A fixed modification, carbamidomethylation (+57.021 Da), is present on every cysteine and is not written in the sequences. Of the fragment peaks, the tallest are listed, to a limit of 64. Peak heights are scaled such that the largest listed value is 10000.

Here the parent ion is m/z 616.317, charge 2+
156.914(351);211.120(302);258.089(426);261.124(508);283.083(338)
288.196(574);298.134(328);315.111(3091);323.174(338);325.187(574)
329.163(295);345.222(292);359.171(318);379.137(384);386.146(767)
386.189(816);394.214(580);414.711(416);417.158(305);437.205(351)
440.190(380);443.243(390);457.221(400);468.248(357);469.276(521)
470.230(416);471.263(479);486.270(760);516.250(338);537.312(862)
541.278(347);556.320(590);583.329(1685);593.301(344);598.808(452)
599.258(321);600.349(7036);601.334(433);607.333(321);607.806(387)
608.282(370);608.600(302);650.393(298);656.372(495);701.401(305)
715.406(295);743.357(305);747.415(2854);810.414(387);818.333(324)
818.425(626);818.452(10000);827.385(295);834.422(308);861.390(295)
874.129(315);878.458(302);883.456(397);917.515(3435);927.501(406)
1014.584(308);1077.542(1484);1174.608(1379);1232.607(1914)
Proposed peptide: GPCVAFPNLTR
Assignment confidence: 99%
PTMs: only the fixed ones
Monoisotopic mass: 1230.6179 Da
Intensity explained: 60%
Bond coverage: 6 of 10
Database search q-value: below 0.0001
Neutral mass: 1230.619 Da
Peak annotations: 818.452: y7; 600.349: y5; 917.515: y8; 315.111: b3; 747.415: y6; 583.329: y5-17; 1077.542: y9; 1174.608: y10; 486.270: y4-17; 325.187: internal PNL; 258.089: internal PC; 607.806: prec-17^2; 359.171: internal FPN

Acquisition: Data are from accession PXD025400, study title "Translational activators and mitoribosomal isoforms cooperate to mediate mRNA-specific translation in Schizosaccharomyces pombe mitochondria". Biological source: Schizosaccharomyces pombe 927. Sample conditions: material: mitochondria; extract: anti-cMyc immunoprecipitate. Protease for the digest: trypsin. The measurements were made on timsTOF Pro.